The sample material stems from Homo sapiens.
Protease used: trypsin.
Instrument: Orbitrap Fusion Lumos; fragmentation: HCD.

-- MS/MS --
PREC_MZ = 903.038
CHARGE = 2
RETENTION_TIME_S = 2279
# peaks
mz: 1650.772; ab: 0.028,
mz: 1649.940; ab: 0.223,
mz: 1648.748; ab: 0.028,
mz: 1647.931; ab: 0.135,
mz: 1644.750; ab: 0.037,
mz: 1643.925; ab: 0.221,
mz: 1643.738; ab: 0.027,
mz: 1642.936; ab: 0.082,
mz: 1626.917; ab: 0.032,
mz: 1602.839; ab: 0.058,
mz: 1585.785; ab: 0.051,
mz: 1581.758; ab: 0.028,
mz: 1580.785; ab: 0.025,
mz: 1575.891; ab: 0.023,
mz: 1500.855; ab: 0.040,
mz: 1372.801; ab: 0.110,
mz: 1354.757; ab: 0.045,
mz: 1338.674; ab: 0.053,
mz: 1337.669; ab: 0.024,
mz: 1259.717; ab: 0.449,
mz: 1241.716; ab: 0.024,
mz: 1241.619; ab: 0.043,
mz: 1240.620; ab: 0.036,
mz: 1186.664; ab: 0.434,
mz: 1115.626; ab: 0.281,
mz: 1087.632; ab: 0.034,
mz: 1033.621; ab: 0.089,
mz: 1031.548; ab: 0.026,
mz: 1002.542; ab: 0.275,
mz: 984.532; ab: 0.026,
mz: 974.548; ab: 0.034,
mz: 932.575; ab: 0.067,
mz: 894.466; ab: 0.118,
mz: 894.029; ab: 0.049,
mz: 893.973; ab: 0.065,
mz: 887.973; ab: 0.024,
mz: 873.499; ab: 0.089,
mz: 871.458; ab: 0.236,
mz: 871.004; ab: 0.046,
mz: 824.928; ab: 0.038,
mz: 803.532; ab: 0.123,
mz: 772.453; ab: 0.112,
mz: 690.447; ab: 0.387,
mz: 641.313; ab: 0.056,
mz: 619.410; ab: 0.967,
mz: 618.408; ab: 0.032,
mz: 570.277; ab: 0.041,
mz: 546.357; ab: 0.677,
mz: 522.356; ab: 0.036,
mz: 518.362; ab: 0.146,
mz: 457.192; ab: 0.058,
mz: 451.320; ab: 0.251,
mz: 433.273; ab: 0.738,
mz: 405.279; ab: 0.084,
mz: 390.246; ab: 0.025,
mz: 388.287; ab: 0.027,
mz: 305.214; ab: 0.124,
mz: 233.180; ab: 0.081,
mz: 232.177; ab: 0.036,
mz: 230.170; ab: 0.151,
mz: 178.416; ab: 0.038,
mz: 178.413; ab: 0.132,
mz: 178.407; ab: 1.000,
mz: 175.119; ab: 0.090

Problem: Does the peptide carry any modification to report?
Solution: The answer is yes: a TMTpro tag on the N-terminus and a TMTpro tag on K11.

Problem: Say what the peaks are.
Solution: y1 451.320, y2 522.356, y3 619.410, y4 690.447, y5 803.532, y6 932.575, y7 1033.621, y9 1259.717, y10 1372.801, b1 433.273, b2 546.357, b4 772.453, b5 873.499, b6 1002.542, b7 1115.626, b8 1186.664, b10 1354.757, y9-H2O 1241.716, b6-H2O 984.532, a1 405.279, a2 518.362, a6 974.548, a7 1087.632, p-H2O(2+) 894.029, PETE internal 457.192, PETEI internal 570.277, PETEIA internal 641.313, intact tag 305.214

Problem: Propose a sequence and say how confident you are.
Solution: [TMTpro]-QLPETEIAPAK[TMTpro]
Certainty: high, 99%
Other candidates: none in contention